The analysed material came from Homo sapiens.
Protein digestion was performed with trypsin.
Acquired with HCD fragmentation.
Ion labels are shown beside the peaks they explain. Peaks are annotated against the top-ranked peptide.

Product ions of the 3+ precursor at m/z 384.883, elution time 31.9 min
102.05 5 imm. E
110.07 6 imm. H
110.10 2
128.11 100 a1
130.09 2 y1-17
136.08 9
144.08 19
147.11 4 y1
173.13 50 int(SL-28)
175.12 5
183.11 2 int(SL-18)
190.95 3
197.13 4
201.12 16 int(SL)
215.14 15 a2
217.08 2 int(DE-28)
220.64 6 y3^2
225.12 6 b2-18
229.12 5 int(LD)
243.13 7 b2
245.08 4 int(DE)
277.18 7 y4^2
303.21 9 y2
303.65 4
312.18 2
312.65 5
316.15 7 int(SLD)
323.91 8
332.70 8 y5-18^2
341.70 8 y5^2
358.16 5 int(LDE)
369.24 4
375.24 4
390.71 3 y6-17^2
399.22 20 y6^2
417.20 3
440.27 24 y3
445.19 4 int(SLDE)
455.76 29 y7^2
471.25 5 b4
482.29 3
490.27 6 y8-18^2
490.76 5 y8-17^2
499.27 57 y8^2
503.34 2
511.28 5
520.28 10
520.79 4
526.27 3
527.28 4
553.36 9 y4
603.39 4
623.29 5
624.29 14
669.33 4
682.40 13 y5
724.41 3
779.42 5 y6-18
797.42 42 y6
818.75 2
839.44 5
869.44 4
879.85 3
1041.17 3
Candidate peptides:
- [+42.0106]-LSLDELHRK - confident, 99%
Modifications: acetylation on the N-terminus
Molecular formula: C50H85N15O16
Calculated monoisotopic mass: 1151.6299 Da
Cleavages seen: 8 of 8
From protein: Sodium/potassium-transporting ATPase subunit alpha-1 (ATP1A1, P05023)
Residues: 46-54
Taxon: Homo sapiens
Neutral mass: 1151.627 Da
Order taken from the database: none